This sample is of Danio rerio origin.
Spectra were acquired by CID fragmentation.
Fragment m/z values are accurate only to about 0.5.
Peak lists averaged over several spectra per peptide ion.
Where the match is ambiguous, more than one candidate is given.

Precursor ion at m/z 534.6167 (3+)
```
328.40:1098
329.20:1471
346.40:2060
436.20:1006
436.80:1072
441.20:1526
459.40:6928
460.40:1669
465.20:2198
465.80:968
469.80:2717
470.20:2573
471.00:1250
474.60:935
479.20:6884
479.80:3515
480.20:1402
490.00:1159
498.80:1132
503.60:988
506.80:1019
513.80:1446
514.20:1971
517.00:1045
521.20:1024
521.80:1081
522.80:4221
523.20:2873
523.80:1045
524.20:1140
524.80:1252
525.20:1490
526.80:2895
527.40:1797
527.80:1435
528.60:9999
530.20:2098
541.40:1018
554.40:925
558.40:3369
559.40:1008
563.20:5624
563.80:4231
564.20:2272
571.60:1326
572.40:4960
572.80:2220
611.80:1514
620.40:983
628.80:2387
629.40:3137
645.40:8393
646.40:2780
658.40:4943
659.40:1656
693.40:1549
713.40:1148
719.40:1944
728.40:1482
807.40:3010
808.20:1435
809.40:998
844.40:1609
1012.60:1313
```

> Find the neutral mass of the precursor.
First m/z − 1.00728, then × 3: 1600.828 Da.

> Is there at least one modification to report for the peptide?
No reportable modification.

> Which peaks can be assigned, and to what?
346.40 y3 +QAK, 459.40 y4 +L, 558.40 y5 +V, 645.40 y6 +S, 713.40 b6, 844.40 b7 +M, 479.20 b8++ +L, 522.80 b9++ +S, 572.40 b10++ +V, 628.80 b11++ +L, 728.40 b13++ +QA, 329.20 y3-NH3, 541.40 y5-NH3, 528.60 precursor-H2O+++, 460.40 y4 isotope, 559.40 y5 isotope, 646.40 y6 isotope

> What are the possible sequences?
#1 YHTPVDMLSVLQAK [99%]

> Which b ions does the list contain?
b6, b7, b8, b9, b10, b11 and b13.

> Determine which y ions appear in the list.
y3, y4, y5 and y6.

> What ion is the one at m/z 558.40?
m/z 558.40: y5, the last 5 residues (VLQAK), charge 1+.